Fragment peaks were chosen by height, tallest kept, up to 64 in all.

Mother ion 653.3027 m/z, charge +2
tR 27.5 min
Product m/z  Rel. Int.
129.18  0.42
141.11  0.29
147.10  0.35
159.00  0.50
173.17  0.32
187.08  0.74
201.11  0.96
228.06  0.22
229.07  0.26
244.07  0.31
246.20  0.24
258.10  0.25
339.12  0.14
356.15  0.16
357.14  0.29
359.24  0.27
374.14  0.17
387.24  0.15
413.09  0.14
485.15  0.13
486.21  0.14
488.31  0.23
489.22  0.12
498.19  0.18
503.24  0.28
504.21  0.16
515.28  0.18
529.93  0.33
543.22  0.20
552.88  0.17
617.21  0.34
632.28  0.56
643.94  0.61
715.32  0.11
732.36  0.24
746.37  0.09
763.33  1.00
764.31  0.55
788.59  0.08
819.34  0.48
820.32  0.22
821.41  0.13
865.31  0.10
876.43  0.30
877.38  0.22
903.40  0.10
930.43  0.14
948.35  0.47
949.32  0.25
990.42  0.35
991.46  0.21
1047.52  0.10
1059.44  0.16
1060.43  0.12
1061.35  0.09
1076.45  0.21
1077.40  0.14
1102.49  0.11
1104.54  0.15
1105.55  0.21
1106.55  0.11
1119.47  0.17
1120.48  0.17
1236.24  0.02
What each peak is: 147.10 [y1 +K], 246.20 [y2 +V], 374.14 [y3 +Q], 503.24 [y4 +E], 632.28 [y5 +E], 763.33 [y6 +M], 876.43 [y7 +L], 990.42 [y8 +N], 1119.47 [y9 +E], 187.08 [b2 +GE], 543.22 [b5 +ENL], 228.06 [y2-H2O], 356.15 [y3-H2O], 357.14 [y3-NH3], 486.21 [y4-NH3], 1102.49 [y9-NH3], 413.09 [b4-NH3], 159.00 [a2], 643.94 [prec-H2O++], 764.31 [y6 M+1], 877.38 [y7 M+1], 991.46 [y8 M+1]
Candidates, best first: {"GEENLMEEQVK": "secure, 99%"}
Mods: none; Molecular formula: C53H88N14O22S; Precursor mass error: -0.8 ppm; Explained intensity: 45%; Bonds covered: 9 of 10; Precursor neutral mass: 1304.591 Da

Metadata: The biological material was derived from Xenopus laevis. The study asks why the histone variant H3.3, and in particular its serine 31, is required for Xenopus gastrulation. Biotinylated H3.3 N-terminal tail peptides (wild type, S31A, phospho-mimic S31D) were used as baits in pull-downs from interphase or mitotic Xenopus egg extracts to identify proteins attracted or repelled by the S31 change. The sample: material: egg extract; extract: biotinylated H3.3 N-terminal tail peptide pull-down, streptavidin beads. The digestion used trypsin. Instrument: Orbitrap Fusion (fragmentation by HCD). Low-resolution MS/MS; allow 0.5 m/z on fragment masses.